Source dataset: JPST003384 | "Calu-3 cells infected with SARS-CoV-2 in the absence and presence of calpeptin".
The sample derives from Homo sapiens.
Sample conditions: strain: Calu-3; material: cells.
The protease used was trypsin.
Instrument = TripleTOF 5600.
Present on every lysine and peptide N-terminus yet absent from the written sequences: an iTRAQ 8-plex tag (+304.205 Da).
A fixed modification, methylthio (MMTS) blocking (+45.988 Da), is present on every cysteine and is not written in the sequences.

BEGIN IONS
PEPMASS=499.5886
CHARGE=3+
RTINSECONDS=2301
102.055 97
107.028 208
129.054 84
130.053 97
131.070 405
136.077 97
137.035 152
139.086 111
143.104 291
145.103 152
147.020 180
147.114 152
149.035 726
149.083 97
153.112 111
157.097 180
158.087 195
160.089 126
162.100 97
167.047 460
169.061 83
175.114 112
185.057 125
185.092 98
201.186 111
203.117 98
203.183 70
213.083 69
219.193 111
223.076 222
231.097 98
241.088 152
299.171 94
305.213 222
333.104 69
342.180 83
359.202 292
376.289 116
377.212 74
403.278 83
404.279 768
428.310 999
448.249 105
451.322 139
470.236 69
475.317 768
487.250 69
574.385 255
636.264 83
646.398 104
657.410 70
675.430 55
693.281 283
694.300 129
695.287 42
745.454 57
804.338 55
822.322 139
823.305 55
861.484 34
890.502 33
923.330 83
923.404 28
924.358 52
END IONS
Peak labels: 359.202 [y3], 636.264 [y5], 693.281 [y6], 822.322 [y7], 404.279 [b1], 475.317 [b2], 574.385 [b3], 675.430 [b4], 861.484 [b6], 342.180 [y3-17], 470.236 [y4-17], 376.289 [a1], 102.055 [immonium E], 305.213 [intact tag]
Interpretation: VAVTEGCQPSR
How sure: firm
Modifications: only the fixed ones
Molecular formula: C54[13C]7H105N18[15N]O20S2
Calculated monoisotopic mass: 1495.7430 Da
Precursor mass error: +0.7 ppm
Cleavages seen: 7 of 10
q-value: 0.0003
Species: Homo sapiens
Neutral mass: 1495.744 Da
Stretches of unproven order: C7-Q8, P9-R11